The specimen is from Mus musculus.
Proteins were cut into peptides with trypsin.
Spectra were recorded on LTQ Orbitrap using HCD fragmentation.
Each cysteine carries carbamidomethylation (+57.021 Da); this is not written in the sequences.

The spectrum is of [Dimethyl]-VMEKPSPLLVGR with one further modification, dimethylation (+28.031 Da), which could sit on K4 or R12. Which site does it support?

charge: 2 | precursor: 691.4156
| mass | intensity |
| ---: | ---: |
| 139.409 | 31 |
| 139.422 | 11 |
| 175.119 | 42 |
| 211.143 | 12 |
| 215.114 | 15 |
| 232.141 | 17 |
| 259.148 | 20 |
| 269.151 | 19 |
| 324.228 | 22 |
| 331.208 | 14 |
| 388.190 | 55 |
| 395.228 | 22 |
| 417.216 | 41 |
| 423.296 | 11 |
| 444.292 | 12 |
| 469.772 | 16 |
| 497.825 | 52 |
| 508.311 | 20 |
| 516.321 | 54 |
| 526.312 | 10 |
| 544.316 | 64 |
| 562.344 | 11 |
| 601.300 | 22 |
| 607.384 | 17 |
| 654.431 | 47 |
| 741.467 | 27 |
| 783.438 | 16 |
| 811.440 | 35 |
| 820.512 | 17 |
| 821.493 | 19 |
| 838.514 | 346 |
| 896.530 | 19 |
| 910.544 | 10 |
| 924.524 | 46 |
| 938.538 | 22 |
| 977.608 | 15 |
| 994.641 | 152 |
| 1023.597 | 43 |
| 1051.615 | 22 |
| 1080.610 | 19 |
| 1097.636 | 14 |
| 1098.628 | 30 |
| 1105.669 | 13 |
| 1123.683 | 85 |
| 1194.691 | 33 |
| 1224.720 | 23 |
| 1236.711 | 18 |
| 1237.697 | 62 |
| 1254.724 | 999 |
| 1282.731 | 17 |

When tested against b4 at 544.316, y6 at 654.431 and y8 at 838.514, the placement at K4 holds and the placement at R12 does not. Position of the modification: K4. Written out: [Dimethyl]-VMEK[Dimethyl]PSPLLVGR.

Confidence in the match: good
Peak assignments: y1 at 175.12 | y2 at 232.14 | y3 at 331.21 | y4 at 444.29 | y6 at 654.43 | y7 at 741.47 | y8 at 838.51 | y9 at 994.64 | y9 2+ at 497.83 | y10 at 1123.68 | y10 2+ at 562.34 | y11 at 1254.72 | b2 at 259.15 | b3 at 388.19 | b4 at 544.32 | b8 at 938.54 | b8 2+ at 469.77 | b9 at 1051.62 | b9 2+ at 526.31 | y2-NH3 at 215.11 | y8-NH3 at 821.49 | y9-NH3 at 977.61 | y10-H2O at 1105.67 | y11-H2O at 1236.71 | y11-NH3 at 1237.70 | a4 at 516.32 | a8 at 910.54 | internal PL at 211.14 | internal PLL at 324.23 | internal PSPL at 395.23 | internal MEK[Dimethyl] at 417.22 | internal PLLV at 423.30 | internal PSPLL at 508.31 | internal PSPLLV at 607.38